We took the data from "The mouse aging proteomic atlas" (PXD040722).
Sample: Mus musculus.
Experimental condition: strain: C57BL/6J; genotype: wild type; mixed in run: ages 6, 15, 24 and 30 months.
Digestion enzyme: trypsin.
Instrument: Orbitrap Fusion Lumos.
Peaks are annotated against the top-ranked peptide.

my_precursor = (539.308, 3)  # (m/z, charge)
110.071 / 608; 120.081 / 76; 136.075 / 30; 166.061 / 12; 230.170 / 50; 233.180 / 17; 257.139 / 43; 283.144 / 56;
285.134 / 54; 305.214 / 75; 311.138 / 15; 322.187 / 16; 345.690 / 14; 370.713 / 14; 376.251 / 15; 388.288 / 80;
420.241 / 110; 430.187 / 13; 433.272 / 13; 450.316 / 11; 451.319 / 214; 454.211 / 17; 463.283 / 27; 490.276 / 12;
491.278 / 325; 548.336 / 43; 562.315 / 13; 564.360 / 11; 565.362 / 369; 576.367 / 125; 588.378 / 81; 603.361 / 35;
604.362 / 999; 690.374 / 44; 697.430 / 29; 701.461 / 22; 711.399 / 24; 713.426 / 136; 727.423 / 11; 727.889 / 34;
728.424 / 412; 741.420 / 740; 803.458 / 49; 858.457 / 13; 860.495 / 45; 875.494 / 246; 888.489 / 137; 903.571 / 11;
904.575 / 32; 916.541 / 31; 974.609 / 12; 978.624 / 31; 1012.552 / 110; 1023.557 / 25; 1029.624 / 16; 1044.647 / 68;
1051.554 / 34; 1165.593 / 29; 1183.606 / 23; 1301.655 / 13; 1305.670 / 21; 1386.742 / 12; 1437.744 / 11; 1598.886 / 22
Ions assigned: 110.071 is H immonium, 120.081 is F immonium, 136.075 is Y immonium, 257.139 is internal-HF-CO, 283.144 is internal-FY-CO, 285.134 is internal-HF, 305.214 is tag ion, 311.138 is internal-FY, 322.187 is internal-AIH, 420.241 is b1+, 451.319 is y1+, 463.283 is a2+, 491.278 is b2+, 548.336 is y2-NH3+, 565.362 is y2+, 576.367 is a3+, 604.362 is b3+, 711.399 is y3-NH3+, 713.426 is a4+, 728.424 is y3+, 741.420 is b4+, 860.495 is a5+, 875.494 is y4+, 888.489 is b5+, 1012.552 is y5+, 1023.557 is a6+, 1051.554 is b6+, 1165.593 is b7+
Best candidate: (tmtpro)-DAIHFYNK(tmtpro), 99%
Modified residues: a TMTpro tag on the N-terminus and a TMTpro tag on K8
Theoretical neutral mass: 1614.9015 Da
Matched intensity: 85%
Bonds covered: 7 of 7
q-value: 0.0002
Source protein: Stress-induced-phosphoprotein 1 (Stip1, Q60864)
Position in protein: 318-325
Organism: Mus musculus